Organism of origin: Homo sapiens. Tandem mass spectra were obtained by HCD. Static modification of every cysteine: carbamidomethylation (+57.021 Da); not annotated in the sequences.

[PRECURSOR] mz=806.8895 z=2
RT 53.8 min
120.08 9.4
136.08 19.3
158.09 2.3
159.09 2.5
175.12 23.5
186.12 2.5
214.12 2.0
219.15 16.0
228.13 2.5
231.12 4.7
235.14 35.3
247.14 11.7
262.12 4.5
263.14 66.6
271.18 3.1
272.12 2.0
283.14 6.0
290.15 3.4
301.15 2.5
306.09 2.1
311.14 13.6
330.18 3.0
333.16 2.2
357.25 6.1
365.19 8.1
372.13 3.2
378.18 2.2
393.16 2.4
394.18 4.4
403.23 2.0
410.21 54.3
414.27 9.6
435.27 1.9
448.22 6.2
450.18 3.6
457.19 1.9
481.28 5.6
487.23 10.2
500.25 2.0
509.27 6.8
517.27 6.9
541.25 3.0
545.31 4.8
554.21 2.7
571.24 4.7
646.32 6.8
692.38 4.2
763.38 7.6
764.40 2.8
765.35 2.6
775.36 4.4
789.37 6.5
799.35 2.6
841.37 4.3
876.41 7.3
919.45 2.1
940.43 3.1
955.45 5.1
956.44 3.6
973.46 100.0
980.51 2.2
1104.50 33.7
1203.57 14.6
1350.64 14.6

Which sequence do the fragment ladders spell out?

The neutral mass of the precursor (m/z 806.8895, 2+) is 1611.764 Da.

The y series is read from the C-terminus and starts from water plus a proton (19.018):
y1 175.12: +156.10 = R
y2 290.15: +115.03 = D
y3 403.23: +113.08 = L/I
y4 517.27: +114.04 = N
y5 646.32: +129.05 = E
y6 775.36: +129.04 = E
y7 876.41: +101.05 = T
y8 973.46: +97.05 = P
y9 1104.50: +131.04 = M
y10 1203.57: +99.07 = V
y11 1350.64: +147.07 = F
From the end of the y ladder to the whole peptide (MH+): 262.13 = perhaps V + Y (order unknown)

From a start of one proton (1.007), the b ions read from the N-terminal end:
b2 263.14: +262.13 = perhaps V + Y (order unknown)
b3 410.21: +147.07 = F
b4 509.27: +99.06 = V

Putting the steps together: [262.13]FVMPTEENLDR. This is not a full sequence. Any L could be I.

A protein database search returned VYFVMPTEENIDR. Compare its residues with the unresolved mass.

VY accounts for the 262.13 gap (calc. 262.132).
Its calculated mass is 1611.760 Da, and the precursor gives 1611.764.

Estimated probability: 99%
Peak assignments: 120.08 (immonium F); 136.08 (immonium Y); 158.09 (y1-NH3); 175.12 (y1); 219.15 (internal FV-CO); 228.13 (internal NI); 231.12 (internal VM); 235.14 (a2); 247.14 (internal FV); 263.14 (b2); 283.14 (internal YF-CO); 290.15 (y2); 311.14 (internal YF); 378.18 (internal FVM); 403.23 (y3); 410.21 (b3); 457.19 (internal PTEE); 481.28 (a4); 487.23 (y8++); 500.25 (y4-NH3); 509.27 (b4); 517.27 (y4); 541.25 (internal YFVM); 571.24 (internal PTEEN); 646.32 (y5); 775.36 (y6); 876.41 (y7); 955.45 (y8-H2O); 956.44 (y8-NH3); 973.46 (y8); 1104.50 (y9); 1203.57 (y10); 1350.64 (y11)